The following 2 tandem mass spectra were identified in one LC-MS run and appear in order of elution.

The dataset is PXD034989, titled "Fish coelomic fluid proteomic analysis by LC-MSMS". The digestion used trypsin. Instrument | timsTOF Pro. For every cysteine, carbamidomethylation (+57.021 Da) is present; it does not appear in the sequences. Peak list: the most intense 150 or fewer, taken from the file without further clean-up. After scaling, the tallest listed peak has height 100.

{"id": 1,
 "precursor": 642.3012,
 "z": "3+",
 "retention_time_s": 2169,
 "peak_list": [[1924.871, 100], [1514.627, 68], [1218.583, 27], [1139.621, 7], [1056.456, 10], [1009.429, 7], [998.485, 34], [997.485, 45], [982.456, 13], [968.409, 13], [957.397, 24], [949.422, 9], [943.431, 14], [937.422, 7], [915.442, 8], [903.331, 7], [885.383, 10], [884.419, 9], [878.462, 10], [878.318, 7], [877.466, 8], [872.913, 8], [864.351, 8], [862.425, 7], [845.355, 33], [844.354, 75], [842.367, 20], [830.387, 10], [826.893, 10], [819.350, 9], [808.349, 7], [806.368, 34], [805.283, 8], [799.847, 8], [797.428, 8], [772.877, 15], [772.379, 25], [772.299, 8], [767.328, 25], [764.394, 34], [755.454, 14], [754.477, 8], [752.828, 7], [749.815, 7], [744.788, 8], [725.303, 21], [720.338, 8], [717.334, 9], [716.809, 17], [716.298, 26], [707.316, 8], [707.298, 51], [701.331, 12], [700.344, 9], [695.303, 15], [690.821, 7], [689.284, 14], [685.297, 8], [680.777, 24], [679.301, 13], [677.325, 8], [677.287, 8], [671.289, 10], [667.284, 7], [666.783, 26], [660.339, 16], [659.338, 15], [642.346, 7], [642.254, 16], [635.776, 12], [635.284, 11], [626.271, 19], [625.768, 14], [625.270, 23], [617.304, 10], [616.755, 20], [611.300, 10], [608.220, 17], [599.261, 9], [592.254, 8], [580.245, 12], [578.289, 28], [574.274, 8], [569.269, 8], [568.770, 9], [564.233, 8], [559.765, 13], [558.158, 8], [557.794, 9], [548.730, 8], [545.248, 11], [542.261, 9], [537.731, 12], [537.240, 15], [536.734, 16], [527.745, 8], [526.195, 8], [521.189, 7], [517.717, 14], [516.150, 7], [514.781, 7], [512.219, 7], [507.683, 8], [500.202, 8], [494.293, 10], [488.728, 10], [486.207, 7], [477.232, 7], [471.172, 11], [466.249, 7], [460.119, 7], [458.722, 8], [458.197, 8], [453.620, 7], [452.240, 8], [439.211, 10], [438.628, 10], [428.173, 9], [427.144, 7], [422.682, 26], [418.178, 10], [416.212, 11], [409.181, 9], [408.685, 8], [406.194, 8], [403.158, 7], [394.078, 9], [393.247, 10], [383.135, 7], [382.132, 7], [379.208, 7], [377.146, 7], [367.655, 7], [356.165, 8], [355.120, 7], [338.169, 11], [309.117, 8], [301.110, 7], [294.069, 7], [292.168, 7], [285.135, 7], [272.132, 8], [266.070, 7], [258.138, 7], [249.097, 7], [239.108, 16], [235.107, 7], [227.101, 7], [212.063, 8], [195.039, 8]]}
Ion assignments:
* 239.108 = a2+
* 249.097 = b2-H2O+
* 382.132 = b3+
* 393.247 = y3+
* 422.682 = b7++
* 471.172 = int(EDPE)
* 494.293 = y4+
* 536.734 = b9++
* 537.240 = b9++ isotope
* 608.220 = b5+
* 616.755 = b10++
* 659.338 = y11++
* 679.301 = a6+
* 680.777 = b11++
* 689.284 = b6-H2O+
* 707.298 = b6+
* 716.298 = b12++
* 772.379 = y13++
* 772.877 = y13++ isotope
* 844.354 = b7+
* 845.355 = b7+ isotope
* 943.431 = b8+
* 982.456 = y8+
* 1218.583 = y10+
* 1514.627 = b13-H2O+
* 1924.871 = prec+
Suggested sequence: HEDPEVHVECQATFVK
Match confidence: confident
Matched intensity: 34%

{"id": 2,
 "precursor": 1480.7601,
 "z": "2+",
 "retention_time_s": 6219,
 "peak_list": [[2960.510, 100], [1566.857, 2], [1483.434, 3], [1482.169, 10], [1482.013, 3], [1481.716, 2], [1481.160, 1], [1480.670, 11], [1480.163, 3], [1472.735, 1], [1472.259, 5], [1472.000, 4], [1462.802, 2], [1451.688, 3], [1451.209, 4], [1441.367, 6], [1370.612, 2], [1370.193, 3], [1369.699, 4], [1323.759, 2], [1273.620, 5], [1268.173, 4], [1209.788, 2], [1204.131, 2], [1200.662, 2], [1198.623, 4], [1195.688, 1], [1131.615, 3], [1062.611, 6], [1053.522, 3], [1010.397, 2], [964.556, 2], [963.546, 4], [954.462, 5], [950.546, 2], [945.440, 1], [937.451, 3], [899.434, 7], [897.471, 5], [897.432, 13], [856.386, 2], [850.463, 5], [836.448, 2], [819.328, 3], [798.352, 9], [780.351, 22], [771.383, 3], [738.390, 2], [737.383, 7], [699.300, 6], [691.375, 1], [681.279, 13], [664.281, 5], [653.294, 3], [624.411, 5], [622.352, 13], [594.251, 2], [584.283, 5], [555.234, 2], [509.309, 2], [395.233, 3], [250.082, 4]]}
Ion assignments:
* 395.233 = y3+
* 555.234 = b6+
* 594.251 = b7-H2O+
* 622.352 = y5+
* 681.279 = b8-H2O+
* 699.300 = b8+
* 737.383 = y6+
* 738.390 = y6+ isotope
* 780.351 = b9-H2O+
* 798.352 = b9+
* 850.463 = y7+
* 897.432 = b10+
* 897.471 = y15++
* 954.462 = b11+
* 963.546 = y8+
* 964.556 = y8+ isotope
* 1053.522 = b12+
* 1062.611 = y9+
* 1131.615 = y20++
* 1472.259 = prec-NH3++
* 2960.510 = prec+
Suggested sequence: [-17.0265]-QIDAGSGSVVGVNNNNEIFVLIDNIFTK
Match confidence: probable
Matched intensity: 63%